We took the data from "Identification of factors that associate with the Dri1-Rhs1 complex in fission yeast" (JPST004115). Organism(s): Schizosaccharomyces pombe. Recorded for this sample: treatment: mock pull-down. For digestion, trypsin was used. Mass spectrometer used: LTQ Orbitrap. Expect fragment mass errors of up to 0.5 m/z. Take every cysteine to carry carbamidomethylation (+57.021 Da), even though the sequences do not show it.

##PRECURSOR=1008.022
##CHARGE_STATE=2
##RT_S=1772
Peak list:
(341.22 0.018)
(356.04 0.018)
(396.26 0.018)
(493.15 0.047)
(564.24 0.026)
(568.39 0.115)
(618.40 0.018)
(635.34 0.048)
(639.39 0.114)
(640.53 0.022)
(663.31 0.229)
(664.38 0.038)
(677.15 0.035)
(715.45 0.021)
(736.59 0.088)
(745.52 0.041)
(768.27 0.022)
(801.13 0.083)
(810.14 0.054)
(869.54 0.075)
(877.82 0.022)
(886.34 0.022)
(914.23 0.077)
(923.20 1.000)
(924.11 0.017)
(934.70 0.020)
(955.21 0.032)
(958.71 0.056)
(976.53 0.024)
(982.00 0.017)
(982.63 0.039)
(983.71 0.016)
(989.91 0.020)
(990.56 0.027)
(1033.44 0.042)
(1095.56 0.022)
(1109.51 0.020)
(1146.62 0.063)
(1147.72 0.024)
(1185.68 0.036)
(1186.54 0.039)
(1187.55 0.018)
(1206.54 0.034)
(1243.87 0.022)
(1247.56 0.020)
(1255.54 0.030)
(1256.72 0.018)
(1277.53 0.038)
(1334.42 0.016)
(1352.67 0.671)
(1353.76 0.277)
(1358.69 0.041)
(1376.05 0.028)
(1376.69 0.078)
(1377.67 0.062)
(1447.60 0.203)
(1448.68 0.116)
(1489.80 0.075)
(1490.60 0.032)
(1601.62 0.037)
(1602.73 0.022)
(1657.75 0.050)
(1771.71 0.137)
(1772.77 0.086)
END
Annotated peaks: 923.20 -> y16++, 1352.67 -> y12, 1353.76 -> y12 iso1, 663.31 -> b6, 1447.60 -> b13, 1771.71 -> b16, 1448.68 -> b13 iso1, 568.39 -> y5, 639.39 -> y6, 736.59 -> y13-H2O++, 1772.77 -> b16 iso1, 801.13 -> y14-H2O++, 1376.69 -> b12, 869.54 -> y8, 1489.80 -> y13, 1146.62 -> b10, 1377.67 -> b12 iso1, 958.71 -> y17++, 810.14 -> y14++, 1657.75 -> b15, 635.34 -> a6, 1033.44 -> b9, 1358.69 -> b12-H2O, 745.52 -> y13++, 982.63 -> y9, 664.38 -> b6 iso1, 1490.60 -> y13 iso1, 1255.54 -> y11, 1147.72 -> b10 iso1, 640.53 -> y6 iso1, 1095.56 -> y10, 1247.56 -> b11, 1256.72 -> y11 iso1, 341.22 -> y3-NH3, 983.71 -> y9 iso1
Best candidate: VAPEEHPCLLTEAPLNPK
Probability correct: 99%
Modified residues: only the fixed ones; Elemental formula: C89H143N23O28S; Calculated monoisotopic mass: 2014.0194 Da; Intensity explained: 84%; Cleavages seen: 14 of 17; Measured neutral mass: 2014.029 Da; Residues the ladder does not order: P3-E4, P14-L15, P17-K18